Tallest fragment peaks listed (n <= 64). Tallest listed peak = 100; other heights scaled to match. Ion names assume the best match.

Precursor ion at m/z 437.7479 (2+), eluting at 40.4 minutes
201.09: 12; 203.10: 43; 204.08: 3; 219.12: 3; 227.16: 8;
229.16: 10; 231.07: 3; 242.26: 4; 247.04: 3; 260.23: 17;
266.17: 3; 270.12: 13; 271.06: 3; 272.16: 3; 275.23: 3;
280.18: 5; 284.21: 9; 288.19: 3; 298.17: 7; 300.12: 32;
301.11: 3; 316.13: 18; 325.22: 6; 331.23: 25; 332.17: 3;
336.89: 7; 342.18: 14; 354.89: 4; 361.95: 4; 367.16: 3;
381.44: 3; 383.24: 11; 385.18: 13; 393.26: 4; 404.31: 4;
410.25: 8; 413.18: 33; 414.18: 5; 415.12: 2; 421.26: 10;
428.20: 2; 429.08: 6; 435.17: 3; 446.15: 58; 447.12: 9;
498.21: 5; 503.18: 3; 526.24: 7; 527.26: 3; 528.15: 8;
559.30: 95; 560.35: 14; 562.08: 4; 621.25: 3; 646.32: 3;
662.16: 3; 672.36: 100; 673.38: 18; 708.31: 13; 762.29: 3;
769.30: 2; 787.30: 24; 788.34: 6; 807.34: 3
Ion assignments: 203.10 -> b(2) | 260.23 -> y(2) | 288.19 -> a(3) | 298.17 -> b(3)-H2O | 316.13 -> b(3) | 331.23 -> y(3) | 428.20 -> y(4)-H2O | 446.15 -> y(4) | 447.12 -> y(4) 13C | 526.24 -> b(5)-H2O | 527.26 -> b(5)-H2O 13C | 559.30 -> y(5) | 560.35 -> y(5) 13C | 672.36 -> y(6) | 673.38 -> y(6) 13C | 787.30 -> y(7) | 788.34 -> y(7) 13C
Interpretation: SDLLDAIK (99%)
Modified residues: none
Calculated monoisotopic mass: 873.4807 Da
Intensity explained: 59%
Bonds covered: 6 of 7
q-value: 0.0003
Protein's organism: Bacillus subtilis
Measured neutral mass: 873.481 Da
Order not shown by the fragments: I7-K8

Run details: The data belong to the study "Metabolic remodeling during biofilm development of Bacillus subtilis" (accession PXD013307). Source species: Bacillus subtilis subsp. subtilis NCIB 3610 = ATCC 6051 = DSM 10. The sample: strain: NCIB 3610; material: pellicle biofilm cells; time: 28 h. Enzymatic digestion was performed using trypsin. Dissociation method: HCD. MS2 resolution: low (0.5 m/z tolerance).